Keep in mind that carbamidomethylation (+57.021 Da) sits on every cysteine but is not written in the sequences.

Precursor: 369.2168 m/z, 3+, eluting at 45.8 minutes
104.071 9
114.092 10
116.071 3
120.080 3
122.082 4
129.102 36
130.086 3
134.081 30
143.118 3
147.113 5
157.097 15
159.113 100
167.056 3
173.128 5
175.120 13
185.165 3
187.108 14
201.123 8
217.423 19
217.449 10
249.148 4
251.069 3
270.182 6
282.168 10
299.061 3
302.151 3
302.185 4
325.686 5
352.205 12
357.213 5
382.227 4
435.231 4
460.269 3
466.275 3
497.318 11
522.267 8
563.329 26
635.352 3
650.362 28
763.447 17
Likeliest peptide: SVGVISPYRK (0.99)
Molecular formula: C50H84N14O14
Bonds covered: 6 of 9
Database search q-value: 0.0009
From protein: Helicase MOV-10 (MOV10, Q9HCE1)
Measured neutral mass: 1104.629 Da
Order not fixed by the main ion series: S1-V2, G3-V4, Y8-R9
Ions assigned:
* 129.102 = y1-H2O
* 130.086 = y1-NH3
* 147.113 = y1
* 157.097 = internal VG
* 159.113 = a2
* 173.128 = internal IS-CO
* 187.108 = b2
* 201.123 = internal IS
* 270.182 = internal GVI
* 282.168 = y4 2+
* 325.686 = y5 2+
* 357.213 = internal GVIS
* 382.227 = y6 2+
* 460.269 = y8 2+
* 466.275 = y3
* 563.329 = y4
* 650.362 = y5
* 763.447 = y6

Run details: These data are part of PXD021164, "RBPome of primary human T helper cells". The biological material was derived from Homo sapiens. Experimental condition: material: induced regulatory CD4+ T cells; treatment: UV crosslinking; extract: oligo-dT RNA interactome capture eluate, RNase treated. The digesting enzyme was trypsin. Precursors were fragmented using HCD; instrument: Q Exactive HF.